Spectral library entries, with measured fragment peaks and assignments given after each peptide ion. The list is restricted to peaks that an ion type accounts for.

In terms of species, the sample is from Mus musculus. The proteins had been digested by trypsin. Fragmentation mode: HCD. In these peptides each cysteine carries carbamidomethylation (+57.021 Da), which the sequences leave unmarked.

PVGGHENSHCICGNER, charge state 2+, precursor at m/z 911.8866
110.072 <77> "imm. H"
112.087 <9> "imm. R-NH3"
157.109 <5> "y1-H2O"
158.093 <8> "y1-NH3"
167.094 <8> "internal-GH-CO"
169.134 <95> "a2"
175.120 <100> "y1"
195.089 <15> "internal-GH"
197.129 <22> "b2"
239.115 <5> "internal-HE-CO"
249.100 <6> "internal-HE-H2O"
252.111 <39> "internal-GGH"
254.151 <17> "b3"
267.110 <18> "internal-HE"
304.163 <19> "y2"
311.173 <20> "b4"
324.132 <9> "internal-GHE"
332.104 <4> "internal-CGN"
351.180 <11> "internal-VGGH"
363.143 <6> "internal-HEN-H2O"
381.154 <39> "internal-HEN"
401.180 <8> "y3-NH3"
418.207 <11> "y3"
420.238 <59> "a5"
430.222 <5> "b5-H2O"
448.233 <78> "b5"
475.229 <53> "y4"
549.282 <18> "a6"
559.266 <7> "b6-H2O"
577.277 <45> "b6"
618.235 <7> "y5-NH3"
635.261 <57> "y5"
679.278 <4> "y11-H2O++"
688.283 <7> "y11++"
691.324 <17> "b7"
748.349 <19> "y6"
756.813 <31> "y12++"
778.355 <6> "b8"
785.325 <16> "y13++"
804.831 <7> "y14-H2O++"
805.325 <17> "y14-NH3++"
813.835 <67> "y14++"
854.860 <5> "y15-NH3++"
863.370 <18> "y15++"
902.892 <10> "prec-H2O++"
903.387 <21> "prec-NH3++"
How sure: 0.99